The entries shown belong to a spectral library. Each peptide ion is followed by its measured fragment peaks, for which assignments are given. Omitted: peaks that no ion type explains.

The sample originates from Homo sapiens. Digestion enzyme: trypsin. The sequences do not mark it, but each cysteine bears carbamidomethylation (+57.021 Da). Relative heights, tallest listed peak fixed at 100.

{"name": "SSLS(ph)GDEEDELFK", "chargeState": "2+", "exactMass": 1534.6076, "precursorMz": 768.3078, "peak_mz": [270.143, 407.266, 437.146, 529.229, 627.203, 632.285, 759.300, 780.381, 909.415, 1031.371, 1081.465, 1129.358, 1248.468, 1361.546], "height": [33, 60, 34, 27, 32, 77, 36, 37, 59, 24, 32, 40, 29, 100], "label": ["b3-H2O", "y3", "b4-H2O", "b6-H3PO4", "b6", "y11-H3PO4 2+", "parent-H2O 2+", "y6", "y7", "b10-H3PO4", "y9", "b10", "y10", "y11"]}
How sure: 98%

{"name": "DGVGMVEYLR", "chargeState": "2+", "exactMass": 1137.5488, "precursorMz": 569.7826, "peak_mz": [311.141, 451.270, 460.190, 541.242, 560.776, 580.308, 679.377, 810.408, 850.412, 867.439, 966.519], "height": [6, 8, 5, 6, 11, 43, 36, 34, 4, 100, 6], "label": ["b4-H2O", "y3", "b5", "b6-H2O", "parent-H2O 2+", "y4", "y5", "y6", "y7-NH3", "y7", "y8"]}
How sure: 99%